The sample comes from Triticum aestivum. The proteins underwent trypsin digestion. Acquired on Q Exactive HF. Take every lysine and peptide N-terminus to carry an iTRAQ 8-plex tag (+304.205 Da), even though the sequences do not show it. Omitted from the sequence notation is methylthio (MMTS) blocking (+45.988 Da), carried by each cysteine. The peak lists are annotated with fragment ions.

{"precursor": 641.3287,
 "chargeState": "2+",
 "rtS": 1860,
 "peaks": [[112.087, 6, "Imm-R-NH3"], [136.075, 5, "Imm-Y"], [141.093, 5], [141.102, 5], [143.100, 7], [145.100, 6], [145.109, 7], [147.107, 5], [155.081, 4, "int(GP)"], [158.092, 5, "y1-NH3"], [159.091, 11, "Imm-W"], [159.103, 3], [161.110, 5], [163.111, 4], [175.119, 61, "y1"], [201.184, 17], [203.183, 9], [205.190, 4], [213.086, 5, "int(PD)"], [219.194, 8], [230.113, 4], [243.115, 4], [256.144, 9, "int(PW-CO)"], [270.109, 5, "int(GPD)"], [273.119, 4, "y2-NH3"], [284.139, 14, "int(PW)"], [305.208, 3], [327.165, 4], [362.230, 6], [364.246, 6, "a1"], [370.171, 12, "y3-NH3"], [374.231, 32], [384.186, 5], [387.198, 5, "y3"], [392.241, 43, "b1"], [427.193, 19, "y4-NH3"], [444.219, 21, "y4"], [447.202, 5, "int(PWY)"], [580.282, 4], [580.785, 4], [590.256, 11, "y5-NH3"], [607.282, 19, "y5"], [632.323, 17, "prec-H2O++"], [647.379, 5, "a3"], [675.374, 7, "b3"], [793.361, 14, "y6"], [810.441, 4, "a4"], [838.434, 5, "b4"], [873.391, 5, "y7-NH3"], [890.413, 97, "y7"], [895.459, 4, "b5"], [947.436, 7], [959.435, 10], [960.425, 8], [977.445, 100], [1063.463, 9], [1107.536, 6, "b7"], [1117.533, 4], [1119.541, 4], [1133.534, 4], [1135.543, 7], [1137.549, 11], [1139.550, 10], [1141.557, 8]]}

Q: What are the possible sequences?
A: SPWYGPDR (99%)

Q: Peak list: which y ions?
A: y1, y3, y4, y5, y6 and y7.

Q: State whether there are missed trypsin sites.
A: It has none.

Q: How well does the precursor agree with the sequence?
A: The m/z should be 641.3301 in theory, so the error is -2.2 ppm.

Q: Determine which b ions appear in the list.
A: b1, b3, b4, b5 and b7.